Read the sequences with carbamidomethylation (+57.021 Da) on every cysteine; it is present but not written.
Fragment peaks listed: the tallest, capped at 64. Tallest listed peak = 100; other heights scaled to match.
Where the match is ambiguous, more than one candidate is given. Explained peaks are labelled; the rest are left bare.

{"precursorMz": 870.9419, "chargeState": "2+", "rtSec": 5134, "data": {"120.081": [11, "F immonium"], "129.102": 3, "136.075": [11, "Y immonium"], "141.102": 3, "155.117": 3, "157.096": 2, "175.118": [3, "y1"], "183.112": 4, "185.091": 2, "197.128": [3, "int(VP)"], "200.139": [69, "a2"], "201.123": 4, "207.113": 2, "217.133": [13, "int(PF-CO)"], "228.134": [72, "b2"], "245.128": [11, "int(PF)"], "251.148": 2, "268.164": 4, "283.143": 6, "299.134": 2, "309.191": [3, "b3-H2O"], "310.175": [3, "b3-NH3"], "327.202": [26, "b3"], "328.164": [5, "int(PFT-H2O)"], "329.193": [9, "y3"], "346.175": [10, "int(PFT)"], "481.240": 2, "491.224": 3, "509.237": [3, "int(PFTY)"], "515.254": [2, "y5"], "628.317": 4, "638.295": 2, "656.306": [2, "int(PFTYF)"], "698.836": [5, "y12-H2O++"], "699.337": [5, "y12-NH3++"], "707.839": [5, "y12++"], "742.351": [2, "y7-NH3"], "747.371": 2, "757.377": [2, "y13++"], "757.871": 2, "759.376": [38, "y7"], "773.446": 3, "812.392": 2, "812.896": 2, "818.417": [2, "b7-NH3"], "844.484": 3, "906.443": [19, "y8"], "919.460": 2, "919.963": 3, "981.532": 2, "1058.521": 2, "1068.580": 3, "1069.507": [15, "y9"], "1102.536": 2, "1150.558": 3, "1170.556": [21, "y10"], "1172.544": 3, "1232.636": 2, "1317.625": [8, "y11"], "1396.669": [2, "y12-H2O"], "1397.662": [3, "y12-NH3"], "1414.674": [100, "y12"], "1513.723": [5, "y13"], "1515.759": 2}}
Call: NIVPFTYFPFGEGPR (near certain, 99%)
Formula: C85H117N19O21; Mass error: +1.2 ppm; Explained intensity: 85%; Cleavages seen: 10 of 14; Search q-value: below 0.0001; Order taken from the database: N1-I2, P9-F10, G11-E12, G13-P14

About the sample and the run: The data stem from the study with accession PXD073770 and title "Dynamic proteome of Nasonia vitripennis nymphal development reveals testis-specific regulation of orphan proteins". The sample derives from Nasonia vitripennis. Digest: trypsin. Spectrometer: Q Exactive HF.